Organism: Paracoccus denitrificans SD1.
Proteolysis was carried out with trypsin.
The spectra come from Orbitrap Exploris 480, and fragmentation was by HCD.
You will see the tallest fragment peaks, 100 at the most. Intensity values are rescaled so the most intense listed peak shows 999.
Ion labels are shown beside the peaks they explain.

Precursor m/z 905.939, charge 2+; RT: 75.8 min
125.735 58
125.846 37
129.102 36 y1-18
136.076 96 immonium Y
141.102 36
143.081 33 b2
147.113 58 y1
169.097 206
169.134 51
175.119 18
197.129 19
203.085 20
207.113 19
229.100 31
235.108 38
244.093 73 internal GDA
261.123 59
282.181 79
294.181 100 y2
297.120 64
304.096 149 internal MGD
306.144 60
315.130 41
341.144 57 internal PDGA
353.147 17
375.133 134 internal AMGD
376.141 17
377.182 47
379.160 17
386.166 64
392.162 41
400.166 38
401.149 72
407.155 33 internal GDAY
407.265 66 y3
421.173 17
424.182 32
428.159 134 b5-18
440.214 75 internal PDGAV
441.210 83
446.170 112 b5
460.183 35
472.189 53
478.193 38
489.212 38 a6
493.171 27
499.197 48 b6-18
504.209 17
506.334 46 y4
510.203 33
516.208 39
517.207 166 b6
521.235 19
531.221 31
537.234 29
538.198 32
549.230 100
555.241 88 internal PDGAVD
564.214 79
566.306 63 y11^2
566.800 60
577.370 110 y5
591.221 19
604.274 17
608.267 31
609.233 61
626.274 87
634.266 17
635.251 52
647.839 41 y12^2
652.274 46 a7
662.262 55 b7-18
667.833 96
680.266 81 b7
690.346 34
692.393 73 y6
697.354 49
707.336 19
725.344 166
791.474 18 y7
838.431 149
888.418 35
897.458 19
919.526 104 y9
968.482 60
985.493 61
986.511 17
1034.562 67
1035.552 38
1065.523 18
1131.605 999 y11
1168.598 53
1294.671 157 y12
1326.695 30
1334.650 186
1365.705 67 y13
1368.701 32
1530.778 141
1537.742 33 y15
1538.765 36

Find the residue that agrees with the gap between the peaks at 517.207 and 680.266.
The spacing of 163.059 matches tyrosine (Y), whose residue mass is 163.063.

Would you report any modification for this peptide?
Modifications to report: none.

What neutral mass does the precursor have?
1809.863 Da, found by subtracting 1.00728 from the m/z and multiplying the difference by 2.

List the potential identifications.
AAMGDAYPDGAVDAVIFK (confidence 0.99)

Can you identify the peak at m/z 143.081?
The peak at m/z 143.081 is assigned to b2, which represents the first 2 residues (AA), charge 1+.

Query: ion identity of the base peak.
Assignment for m/z 1131.605: y11, i.e. the last 11 residues (PDGAVDAVIFK), charge 1+.

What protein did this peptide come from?
3-hydroxyacyl-CoA dehydrogenase (Pden_2871, A1B611), residues 565 to 582.